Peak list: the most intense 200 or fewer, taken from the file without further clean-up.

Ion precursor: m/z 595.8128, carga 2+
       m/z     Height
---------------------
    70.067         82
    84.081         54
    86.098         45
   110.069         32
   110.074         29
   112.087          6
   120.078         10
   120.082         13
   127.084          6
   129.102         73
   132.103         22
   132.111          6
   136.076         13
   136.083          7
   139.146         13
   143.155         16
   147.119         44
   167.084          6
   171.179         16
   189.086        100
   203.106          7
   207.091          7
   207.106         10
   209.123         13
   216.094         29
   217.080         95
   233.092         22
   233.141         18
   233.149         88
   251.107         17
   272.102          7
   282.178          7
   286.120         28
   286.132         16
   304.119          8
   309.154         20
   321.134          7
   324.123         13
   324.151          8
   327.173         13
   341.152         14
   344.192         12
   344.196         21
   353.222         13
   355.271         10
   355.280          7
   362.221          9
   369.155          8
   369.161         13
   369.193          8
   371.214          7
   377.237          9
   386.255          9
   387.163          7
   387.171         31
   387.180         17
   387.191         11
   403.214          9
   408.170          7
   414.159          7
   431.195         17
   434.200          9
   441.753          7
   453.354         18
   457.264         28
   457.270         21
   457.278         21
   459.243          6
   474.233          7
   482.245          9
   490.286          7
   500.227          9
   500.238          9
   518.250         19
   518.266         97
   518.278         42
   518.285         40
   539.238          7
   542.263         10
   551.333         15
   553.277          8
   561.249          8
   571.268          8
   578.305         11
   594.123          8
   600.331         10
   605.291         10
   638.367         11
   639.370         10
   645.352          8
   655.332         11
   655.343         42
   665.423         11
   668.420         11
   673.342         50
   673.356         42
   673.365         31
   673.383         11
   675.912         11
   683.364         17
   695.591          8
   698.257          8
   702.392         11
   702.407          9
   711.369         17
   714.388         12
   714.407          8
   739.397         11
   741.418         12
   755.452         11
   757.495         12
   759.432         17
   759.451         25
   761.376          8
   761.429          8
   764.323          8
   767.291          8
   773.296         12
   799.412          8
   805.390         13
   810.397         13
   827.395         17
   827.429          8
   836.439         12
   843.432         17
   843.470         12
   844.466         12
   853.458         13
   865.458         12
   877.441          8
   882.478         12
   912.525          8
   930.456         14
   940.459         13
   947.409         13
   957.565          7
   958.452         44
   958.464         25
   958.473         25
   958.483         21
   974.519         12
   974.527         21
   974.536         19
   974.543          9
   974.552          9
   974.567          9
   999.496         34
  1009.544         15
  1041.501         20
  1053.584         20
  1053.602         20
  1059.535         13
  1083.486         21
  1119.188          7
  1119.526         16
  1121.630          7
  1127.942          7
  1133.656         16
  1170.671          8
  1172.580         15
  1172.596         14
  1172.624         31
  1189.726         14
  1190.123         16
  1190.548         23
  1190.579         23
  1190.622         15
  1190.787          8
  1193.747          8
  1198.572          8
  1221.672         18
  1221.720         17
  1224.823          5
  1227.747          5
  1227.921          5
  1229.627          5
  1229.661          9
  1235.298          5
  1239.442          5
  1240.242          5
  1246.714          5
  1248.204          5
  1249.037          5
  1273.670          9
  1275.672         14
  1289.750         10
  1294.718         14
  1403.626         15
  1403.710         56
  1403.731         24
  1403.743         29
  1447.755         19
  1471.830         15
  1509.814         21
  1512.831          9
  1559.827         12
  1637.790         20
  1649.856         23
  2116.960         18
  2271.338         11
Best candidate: SESQKIPGMTL (secure, 99%)
PTMs: none
Formula: C50H87N13O18S
Monoisotopic mass: 1189.6013 Da
Precursor mass error: +8.2 ppm
Cleavages seen: 7 of 10
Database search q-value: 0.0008
Precursor neutral mass: 1189.611 Da
Ions assigned: y(1) = 132.10, y(2) = 233.15, y(5) = 518.27, y(7) = 759.45, y(9) = 974.54, b(2) = 217.08, b(3) = 304.12, b(6) = 673.36, b(8) = 827.43, b(9) = 958.46, b(10) = 1059.54, y(7)-18 = 741.42, y(7)-18^2+ = 371.21, b(4)-18 = 414.16, b(5)-18 = 542.26, b(6)-18 = 655.34, b(8)-17 = 810.40, b(9)-18 = 940.46, b(10)-18 = 1041.50, a(2) = 189.09, SQK internal = 344.19, PGMT internal = 387.17, SQKI internal = 457.28, immonium P = 70.07, immonium K-17 = 84.08, immonium L/I = 86.10

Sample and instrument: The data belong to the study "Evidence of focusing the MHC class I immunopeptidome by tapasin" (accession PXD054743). The material is from Homo sapiens. Non-denaturing cell lysis, MHC class I immunoaffinity purification with pan-HLA class I antibody W6/32, acid elution of peptides, fractionation into 9 peptide pools per line; DDA on a SCIEX TripleTOF 5600+. Sample conditions: strain: LCL 721.220; material: B-lymphoblast cell line; genotype: HLA-B*44:02 with tapasin; extract: MHC class I immunoaffinity purified peptides, acid eluted; fraction: 7. Was there a digestion step? No, the peptides were measured without protease treatment. Data acquired on TripleTOF 5600.